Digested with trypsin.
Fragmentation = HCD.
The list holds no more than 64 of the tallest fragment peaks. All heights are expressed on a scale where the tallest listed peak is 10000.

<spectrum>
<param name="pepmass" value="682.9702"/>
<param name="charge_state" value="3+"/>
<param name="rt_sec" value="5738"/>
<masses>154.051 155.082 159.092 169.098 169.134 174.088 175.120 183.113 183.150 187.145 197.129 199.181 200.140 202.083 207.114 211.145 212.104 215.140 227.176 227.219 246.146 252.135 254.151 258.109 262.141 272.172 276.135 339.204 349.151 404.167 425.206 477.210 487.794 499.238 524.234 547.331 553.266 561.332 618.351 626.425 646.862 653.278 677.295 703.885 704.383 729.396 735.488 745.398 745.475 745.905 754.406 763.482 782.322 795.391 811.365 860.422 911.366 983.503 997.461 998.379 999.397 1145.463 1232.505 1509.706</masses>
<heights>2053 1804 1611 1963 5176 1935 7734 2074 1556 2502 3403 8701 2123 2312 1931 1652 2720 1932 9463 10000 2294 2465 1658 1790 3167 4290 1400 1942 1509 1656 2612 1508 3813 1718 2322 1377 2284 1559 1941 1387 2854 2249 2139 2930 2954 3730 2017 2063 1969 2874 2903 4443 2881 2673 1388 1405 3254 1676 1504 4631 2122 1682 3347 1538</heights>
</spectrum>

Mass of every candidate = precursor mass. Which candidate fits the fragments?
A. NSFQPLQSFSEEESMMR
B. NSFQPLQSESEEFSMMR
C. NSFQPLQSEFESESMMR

A, peptide NSFQPLQSFSEEESMMR. b and y ions with a match: 10 for A, 7 for B and 8 for C.

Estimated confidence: near certain, 99%
Fragment ions: 174.088 [a2]; 175.120 [y1]; 202.083 [b2]; 339.204 [internal QPL]; 349.151 [b3]; 477.210 [b4]; 524.234 [y4]; 653.278 [y5]; 677.295 [precursor-NH3^3+]; 782.322 [y6]; 911.366 [y7]; 1145.463 [y9]; 1232.505 [y10]